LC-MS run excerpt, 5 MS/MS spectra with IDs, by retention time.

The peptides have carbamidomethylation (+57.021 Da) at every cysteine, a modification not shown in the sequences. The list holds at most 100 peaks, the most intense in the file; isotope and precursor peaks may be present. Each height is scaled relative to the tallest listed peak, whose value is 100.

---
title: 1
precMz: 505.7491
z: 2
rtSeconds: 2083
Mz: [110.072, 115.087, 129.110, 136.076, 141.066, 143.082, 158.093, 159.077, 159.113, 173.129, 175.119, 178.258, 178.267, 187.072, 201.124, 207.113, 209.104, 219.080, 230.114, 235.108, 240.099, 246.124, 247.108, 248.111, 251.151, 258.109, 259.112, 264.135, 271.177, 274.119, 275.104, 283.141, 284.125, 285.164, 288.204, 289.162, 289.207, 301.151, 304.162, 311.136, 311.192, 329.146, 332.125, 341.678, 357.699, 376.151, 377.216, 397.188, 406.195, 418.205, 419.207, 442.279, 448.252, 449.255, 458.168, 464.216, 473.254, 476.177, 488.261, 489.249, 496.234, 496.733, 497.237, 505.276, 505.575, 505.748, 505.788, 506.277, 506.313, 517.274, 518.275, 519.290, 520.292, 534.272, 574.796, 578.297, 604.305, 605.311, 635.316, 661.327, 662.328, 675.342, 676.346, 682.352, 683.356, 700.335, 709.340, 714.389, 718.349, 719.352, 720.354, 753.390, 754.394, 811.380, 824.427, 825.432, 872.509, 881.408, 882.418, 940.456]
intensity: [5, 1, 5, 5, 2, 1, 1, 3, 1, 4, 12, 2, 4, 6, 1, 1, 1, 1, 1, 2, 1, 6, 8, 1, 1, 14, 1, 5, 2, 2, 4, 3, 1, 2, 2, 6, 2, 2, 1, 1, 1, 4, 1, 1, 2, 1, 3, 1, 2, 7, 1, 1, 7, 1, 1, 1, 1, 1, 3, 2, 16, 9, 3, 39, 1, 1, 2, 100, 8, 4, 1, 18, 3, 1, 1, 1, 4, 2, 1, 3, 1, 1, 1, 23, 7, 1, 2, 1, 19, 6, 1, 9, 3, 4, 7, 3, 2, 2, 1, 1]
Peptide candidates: {"ADAAYAATTR": 0.99}
Modified residues: none
Calculated mass: 1009.4829 Da
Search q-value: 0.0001
Ion assignments:
175.119	y1
377.216	y3
448.252	y4
519.290	y5
682.352	y6
341.678	y6^2
753.390	y7
824.427	y8
187.072	b2
258.109	b3
329.146	b4
158.093	y1-NH3
240.099	b3-H2O
311.136	b4-H2O
159.077	a2
230.114	a3
301.151	a4
505.748	parent^2
136.076	Y immonium
259.112	b3 isotope
449.255	y4 isotope
520.292	y5 isotope
683.356	y6 isotope
754.394	y7 isotope
825.432	y8 isotope

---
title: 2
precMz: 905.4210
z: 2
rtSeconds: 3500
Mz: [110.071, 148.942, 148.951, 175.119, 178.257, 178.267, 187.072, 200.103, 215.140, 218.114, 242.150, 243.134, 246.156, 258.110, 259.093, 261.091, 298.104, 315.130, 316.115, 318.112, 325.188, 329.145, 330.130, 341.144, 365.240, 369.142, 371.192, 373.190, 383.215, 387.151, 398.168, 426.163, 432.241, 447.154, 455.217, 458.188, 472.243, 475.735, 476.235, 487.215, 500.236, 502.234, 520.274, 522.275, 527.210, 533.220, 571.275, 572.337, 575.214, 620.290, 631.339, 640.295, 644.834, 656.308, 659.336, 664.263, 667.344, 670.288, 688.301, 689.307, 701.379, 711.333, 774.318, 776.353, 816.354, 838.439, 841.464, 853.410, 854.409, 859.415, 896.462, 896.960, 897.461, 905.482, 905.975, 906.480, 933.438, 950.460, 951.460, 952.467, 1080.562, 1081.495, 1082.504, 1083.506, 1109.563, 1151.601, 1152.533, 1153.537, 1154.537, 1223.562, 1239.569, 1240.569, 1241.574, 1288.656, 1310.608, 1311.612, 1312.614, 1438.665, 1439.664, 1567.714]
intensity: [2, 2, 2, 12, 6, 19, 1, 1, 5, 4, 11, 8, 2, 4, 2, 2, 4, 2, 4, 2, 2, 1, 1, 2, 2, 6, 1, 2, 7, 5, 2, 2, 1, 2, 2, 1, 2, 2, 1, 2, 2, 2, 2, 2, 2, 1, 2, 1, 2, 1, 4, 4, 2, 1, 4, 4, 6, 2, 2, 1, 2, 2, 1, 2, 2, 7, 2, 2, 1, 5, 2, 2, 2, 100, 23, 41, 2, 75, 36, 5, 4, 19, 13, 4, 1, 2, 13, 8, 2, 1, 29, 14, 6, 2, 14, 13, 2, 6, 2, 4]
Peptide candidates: {"IEEGAASAMPGEFHHAR": 0.99}
Modified residues: none
Calculated mass: 1808.8264 Da
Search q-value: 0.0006
Ion assignments:
175.119	y1
246.156	y2
383.215	y3
520.274	y4
667.344	y5
853.410	y7
950.460	y8
475.735	y8^2
1081.495	y9
1152.533	y10
1239.569	y11
620.290	y11^2
1310.608	y12
1438.665	y14
1567.714	y15
243.134	b2
500.236	b5
571.275	b6
933.438	y8-NH3
640.295	b7-H2O
711.333	b8-H2O
215.140	a2
472.243	a5
187.072	int EG
200.103	int GAA
258.110	int EGA
259.093	int EE
298.104	int EEG-H2O
316.115	int EEG
329.145	int EGAA
387.151	int EEGA
110.071	H immonium
476.235	y8^2 isotope
854.409	y7 isotope
951.460	y8 isotope
952.467	y8 2nd isotope
1082.504	y9 isotope
1083.506	y9 2nd isotope
1153.537	y10 isotope
1154.537	y10 2nd isotope
1240.569	y11 isotope
1241.574	y11 2nd isotope
1311.612	y12 isotope
1312.614	y12 2nd isotope
1439.664	y14 isotope

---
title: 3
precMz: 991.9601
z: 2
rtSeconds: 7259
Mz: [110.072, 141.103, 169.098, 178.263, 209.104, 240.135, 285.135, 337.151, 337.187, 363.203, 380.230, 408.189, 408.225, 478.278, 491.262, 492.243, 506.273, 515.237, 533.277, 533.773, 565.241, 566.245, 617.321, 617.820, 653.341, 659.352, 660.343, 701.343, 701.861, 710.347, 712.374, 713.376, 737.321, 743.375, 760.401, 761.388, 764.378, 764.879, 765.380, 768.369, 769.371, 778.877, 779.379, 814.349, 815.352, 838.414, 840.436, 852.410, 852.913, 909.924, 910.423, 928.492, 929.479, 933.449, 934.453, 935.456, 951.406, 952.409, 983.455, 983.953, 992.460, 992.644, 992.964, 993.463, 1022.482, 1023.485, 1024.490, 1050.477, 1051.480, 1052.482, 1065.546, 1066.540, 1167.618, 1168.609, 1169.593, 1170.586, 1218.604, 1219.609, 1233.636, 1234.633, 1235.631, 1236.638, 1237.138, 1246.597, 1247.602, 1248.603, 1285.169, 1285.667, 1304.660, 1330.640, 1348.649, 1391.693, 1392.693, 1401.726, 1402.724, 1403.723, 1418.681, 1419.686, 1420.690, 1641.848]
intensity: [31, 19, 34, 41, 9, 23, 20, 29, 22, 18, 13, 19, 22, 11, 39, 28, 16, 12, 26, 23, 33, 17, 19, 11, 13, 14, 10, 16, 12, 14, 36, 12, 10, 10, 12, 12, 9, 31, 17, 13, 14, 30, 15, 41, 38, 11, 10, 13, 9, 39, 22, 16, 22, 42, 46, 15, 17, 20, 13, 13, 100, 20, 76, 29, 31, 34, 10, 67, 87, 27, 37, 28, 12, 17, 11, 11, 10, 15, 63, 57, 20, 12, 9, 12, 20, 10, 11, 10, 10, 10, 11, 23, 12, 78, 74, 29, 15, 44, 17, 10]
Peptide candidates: {"GWDRPSDHVPVTAHFDF": 0.99}
Modified residues: none
Calculated mass: 1981.9071 Da
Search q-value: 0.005
Ion assignments:
565.241	y4
737.321	y6
933.449	y8
515.237	b4
814.349	b7
951.406	b8
1050.477	b9
1246.597	b11
1418.681	b13
769.371	b14-H2O^2
1022.482	a9
1218.604	a11
983.455	parent-NH3^2
506.273	int PVTAH
653.341	int PVTAHF
110.072	H immonium
566.245	y4 isotope
815.352	b7 isotope
934.453	y8 isotope
935.456	y8 2nd isotope
952.409	b8 isotope
983.953	parent-NH3^2 isotope
1023.485	a9 isotope
1024.490	a9 2nd isotope
1051.480	b9 isotope
1052.482	b9 2nd isotope

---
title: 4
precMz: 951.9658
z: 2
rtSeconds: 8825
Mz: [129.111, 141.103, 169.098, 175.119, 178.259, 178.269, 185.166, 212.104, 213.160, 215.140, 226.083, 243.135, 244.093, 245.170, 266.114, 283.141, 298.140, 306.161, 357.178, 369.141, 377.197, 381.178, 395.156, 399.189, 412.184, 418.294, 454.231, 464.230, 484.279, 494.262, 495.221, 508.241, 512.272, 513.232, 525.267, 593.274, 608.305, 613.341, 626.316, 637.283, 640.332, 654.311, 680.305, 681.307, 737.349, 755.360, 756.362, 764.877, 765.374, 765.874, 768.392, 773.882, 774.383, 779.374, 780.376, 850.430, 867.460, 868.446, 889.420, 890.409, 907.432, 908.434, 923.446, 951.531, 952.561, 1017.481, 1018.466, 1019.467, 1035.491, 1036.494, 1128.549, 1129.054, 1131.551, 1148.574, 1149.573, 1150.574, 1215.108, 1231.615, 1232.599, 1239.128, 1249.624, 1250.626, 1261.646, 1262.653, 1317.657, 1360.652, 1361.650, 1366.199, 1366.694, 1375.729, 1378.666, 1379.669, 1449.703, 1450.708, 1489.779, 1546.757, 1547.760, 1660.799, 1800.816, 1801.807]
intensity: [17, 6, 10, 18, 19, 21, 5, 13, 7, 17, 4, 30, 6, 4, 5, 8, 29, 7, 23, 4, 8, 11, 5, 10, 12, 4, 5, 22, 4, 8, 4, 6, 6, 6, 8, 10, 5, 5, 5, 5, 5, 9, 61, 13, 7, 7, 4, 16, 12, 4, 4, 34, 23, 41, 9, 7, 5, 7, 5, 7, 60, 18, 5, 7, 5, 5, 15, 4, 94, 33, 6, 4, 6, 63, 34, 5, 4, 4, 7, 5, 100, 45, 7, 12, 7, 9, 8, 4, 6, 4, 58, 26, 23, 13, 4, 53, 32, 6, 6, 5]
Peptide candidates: {"LENPAETLQQVSESAMR": 0.99}
Modified residues: none
Calculated mass: 1901.9153 Da
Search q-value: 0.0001
Ion assignments:
175.119	y1
306.161	y2
377.197	y3
464.230	y4
593.274	y5
680.305	y6
779.374	y7
907.432	y8
1035.491	y9
1148.574	y10
1249.624	y11
1378.666	y12
1449.703	y13
1546.757	y14
773.882	y14^2
1660.799	y15
243.135	b2
357.178	b3
454.231	b4
525.267	b5
654.311	b6
755.360	b7
868.446	b8
889.420	y8-H2O
890.409	y8-NH3
1017.481	y9-H2O
1018.466	y9-NH3
1131.551	y10-NH3
1231.615	y11-H2O
1232.599	y11-NH3
1360.652	y12-H2O
764.877	y14-H2O^2
508.241	b5-NH3
637.283	b6-NH3
737.349	b7-H2O
850.430	b8-H2O
215.140	a2
626.316	a6
141.103	int PA-CO
169.098	int PA
212.104	int NP
226.083	int EN-H2O
244.093	int EN
283.141	int NPA
298.140	int PAE
399.189	int PAET
412.184	int ENPA
512.272	int PAETL
640.332	int PAETLQ
681.307	y6 isotope
756.362	b7 isotope
765.374	y14-H2O^2 isotope
765.874	y14-H2O^2 2nd isotope
774.383	y14^2 isotope
780.376	y7 isotope
908.434	y8 isotope
1019.467	y9-NH3 isotope
1036.494	y9 isotope
1149.573	y10 isotope
1150.574	y10 2nd isotope
1250.626	y11 isotope
1361.650	y12-H2O isotope
1379.669	y12 isotope
1450.708	y13 isotope
1547.760	y14 isotope

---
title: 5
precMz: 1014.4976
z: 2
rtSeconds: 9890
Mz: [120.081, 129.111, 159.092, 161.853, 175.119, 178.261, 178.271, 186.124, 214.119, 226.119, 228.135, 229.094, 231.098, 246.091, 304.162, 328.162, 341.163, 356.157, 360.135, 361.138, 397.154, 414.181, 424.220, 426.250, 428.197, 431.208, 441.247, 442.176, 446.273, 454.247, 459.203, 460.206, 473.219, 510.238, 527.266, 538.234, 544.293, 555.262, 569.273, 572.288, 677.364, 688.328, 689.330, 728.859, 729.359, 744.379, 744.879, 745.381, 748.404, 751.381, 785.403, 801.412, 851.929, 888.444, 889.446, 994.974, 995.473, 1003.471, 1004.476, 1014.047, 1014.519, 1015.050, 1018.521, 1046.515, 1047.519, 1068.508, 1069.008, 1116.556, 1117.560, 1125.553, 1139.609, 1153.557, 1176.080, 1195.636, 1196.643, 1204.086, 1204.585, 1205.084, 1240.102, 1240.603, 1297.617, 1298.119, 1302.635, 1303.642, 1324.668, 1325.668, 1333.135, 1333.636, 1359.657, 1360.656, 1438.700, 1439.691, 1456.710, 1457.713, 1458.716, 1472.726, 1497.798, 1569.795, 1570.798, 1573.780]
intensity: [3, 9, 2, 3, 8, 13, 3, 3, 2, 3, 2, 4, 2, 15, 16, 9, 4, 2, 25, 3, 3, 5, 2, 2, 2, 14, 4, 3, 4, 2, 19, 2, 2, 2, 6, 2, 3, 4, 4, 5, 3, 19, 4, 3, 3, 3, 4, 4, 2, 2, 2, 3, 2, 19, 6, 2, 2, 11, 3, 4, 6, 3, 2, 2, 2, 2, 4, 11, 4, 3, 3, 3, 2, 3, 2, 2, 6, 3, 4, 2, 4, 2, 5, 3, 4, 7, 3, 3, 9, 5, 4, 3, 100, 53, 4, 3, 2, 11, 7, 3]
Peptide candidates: {"MNNVLPGWIDSLPATDER": 0.99}
Modified residues: none
Calculated mass: 2026.9782 Da
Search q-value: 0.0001
Ion assignments:
175.119	y1
304.162	y2
688.328	y6
801.412	y7
888.444	y8
1003.471	y9
1116.556	y10
1302.635	y11
1359.657	y12
1456.710	y13
728.859	y13^2
1569.795	y14
785.403	y14^2
246.091	b2
360.135	b3
459.203	b4
572.288	b5
1438.700	y13-H2O
442.176	b4-NH3
555.262	b5-NH3
431.208	a4
544.293	a5
186.124	int NV-CO
214.119	int NV
229.094	int NN
328.162	int NNV
341.163	int PGW
441.247	int NNVL
454.247	int LPGW
569.273	int PGWID
159.092	W immonium
361.138	b3 isotope
460.206	b4 isotope
729.359	y13^2 isotope
889.446	y8 isotope
1004.476	y9 isotope
1117.560	y10 isotope
1303.642	y11 isotope
1360.656	y12 isotope
1439.691	y13-H2O isotope
1457.713	y13 isotope
1458.716	y13 2nd isotope
1570.798	y14 isotope
Probably mixed in: GAVFADAGTLFGNDVDLRGDGIEGEDASLR, 3+, precursor 1013.16. Ions: b3 228.135, y4 446.273, b8 689.330, y10 1046.515

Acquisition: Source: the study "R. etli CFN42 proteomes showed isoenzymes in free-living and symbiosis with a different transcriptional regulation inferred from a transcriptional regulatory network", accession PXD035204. Sample source (organism): Rhizobium etli CFN 42. The digesting enzyme was trypsin. The instrument was LTQ, and the fragmentation method was HCD.